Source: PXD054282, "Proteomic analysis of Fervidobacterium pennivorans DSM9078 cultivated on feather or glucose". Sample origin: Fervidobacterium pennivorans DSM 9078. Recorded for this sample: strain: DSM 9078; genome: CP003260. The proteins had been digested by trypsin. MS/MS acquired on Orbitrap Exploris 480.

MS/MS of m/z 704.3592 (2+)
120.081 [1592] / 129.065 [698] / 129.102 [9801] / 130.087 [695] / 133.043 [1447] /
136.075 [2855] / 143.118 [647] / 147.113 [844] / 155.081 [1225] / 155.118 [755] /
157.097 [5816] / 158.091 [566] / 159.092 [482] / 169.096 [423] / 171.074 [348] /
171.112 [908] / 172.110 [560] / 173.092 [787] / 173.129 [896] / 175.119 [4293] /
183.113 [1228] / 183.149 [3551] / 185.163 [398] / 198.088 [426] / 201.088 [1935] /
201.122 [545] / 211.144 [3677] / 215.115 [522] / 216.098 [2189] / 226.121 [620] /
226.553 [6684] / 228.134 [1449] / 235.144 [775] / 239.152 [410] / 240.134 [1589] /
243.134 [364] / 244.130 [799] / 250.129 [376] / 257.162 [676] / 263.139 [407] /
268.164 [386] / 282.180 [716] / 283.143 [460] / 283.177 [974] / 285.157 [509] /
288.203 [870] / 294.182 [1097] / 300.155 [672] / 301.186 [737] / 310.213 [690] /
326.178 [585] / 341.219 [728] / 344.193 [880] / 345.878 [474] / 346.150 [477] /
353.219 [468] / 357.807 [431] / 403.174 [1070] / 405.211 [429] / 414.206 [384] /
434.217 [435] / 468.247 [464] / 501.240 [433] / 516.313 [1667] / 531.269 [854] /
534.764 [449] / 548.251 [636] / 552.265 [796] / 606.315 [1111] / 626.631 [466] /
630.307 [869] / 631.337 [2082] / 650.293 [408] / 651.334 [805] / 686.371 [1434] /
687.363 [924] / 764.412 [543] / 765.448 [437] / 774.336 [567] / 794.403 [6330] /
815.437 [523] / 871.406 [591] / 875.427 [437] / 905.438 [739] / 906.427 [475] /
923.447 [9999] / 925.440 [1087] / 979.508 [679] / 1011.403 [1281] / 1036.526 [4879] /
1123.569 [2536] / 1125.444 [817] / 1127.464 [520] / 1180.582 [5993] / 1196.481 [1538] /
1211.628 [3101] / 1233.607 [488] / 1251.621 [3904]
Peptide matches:
- GVAGSIEYDEVIR | 0.99
PTMs: none
Chemical formula: C61H98N16O22
Error: -0.2 ppm
Explained intensity: 53%
Bonds covered: 10 of 12
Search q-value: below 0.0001
Protein: pullulanase (Ferpe_1793, H9UEA3)
Observed mass: 1406.704 Da
Residues the ladder does not order: G1-V2, E10-V11
Fragment ions: int. AG at 129.065 | a(2) at 129.102 | immonium Y at 136.075 | int. VA-CO at 143.118 | b(2) at 157.097 | y(1)-NH3 at 158.091 | int. VA at 171.112 | int. SI-CO at 173.129 | y(1) at 175.119 | int. SI-H2O at 183.113 | int. AGS-H2O at 198.088 | int. SI at 201.122 | int. AGS at 216.098 | b(3) at 228.134 | int. IE at 243.134 | a(4) at 257.162 | b(4) at 285.157 | y(2) at 288.203 | y(4) at 516.313 | y(5) at 631.337 | y(6) at 794.403 | y(7)-H2O at 905.438 | y(7)-NH3 at 906.427 | y(7) at 923.447 | y(8) at 1036.526 | y(9) at 1123.569 | y(10) at 1180.582 | b(12) at 1233.607 | y(11) at 1251.621